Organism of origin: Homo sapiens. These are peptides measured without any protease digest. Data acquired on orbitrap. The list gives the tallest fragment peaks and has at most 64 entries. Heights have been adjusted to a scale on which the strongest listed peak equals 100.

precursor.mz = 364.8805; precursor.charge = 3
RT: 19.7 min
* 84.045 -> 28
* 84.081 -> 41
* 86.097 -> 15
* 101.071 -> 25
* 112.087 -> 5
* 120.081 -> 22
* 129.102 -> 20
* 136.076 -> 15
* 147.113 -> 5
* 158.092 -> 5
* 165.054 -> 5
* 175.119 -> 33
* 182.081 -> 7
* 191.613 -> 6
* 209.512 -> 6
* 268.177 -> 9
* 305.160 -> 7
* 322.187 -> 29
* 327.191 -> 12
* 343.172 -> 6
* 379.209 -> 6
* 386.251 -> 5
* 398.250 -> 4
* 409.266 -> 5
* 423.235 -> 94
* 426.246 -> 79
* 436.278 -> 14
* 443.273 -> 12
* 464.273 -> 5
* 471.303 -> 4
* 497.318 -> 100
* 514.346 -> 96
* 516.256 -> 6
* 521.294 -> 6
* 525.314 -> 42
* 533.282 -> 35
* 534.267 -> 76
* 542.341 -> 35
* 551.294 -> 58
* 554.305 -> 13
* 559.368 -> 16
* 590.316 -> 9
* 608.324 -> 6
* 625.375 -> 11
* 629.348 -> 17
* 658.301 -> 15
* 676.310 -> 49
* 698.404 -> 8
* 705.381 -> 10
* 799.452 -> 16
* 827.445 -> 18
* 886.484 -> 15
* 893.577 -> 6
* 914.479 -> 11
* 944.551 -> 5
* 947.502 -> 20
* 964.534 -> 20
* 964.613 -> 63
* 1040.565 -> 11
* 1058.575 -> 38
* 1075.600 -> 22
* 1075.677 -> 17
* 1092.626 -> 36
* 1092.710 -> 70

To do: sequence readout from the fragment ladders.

Precursor m/z 364.8805 at 3+ works out to 1091.620 Da neutral mass.

y series, C-terminal residue first, counted from water plus a proton (19.018):
y1 175.119: +156.101 = R
y2 322.187: +147.068 = F
y3 423.235: +101.048 = T
y4 551.294: +128.059 = Q
y? 964.534: +413.240 = an unresolved gap
Last y -> MH+ (whole peptide): 128.09 = K

The b ions, taken from the N-terminus, build up from a proton (1.007):
b? 386.251: +385.244 = an unresolved gap
b? 443.273: +57.022 = G
b? 542.341: +99.068 = V

Between the cleavages of b 386.251 and y 964.534, by the precursor mass: 257.15 = a mass that would fit E + K, or R + T

From these steps alone: K[257.15 Da]GVQTFR.

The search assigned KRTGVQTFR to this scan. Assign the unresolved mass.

RT accounts for the 257.15 gap (calc. 257.149).
Calculated mass 1091.620 Da; observed 1091.620 Da.

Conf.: 99%
Matched peaks:
84.045: imm Q-17
84.081: imm K-17
101.071: imm Q
112.087: imm R-17
120.081: imm F
158.092: y1-17
175.119: y1
268.177: b2-17
305.160: y2-17
322.187: y2
327.191: b6-17^2+
386.251: b3
423.235: y3
426.246: b4-17
443.273: b4
514.346: a5
525.314: b5-17
533.282: y4-18
534.267: y4-17
542.341: b5
551.294: y4
947.502: y8-17
964.534: y8
1092.626: precursor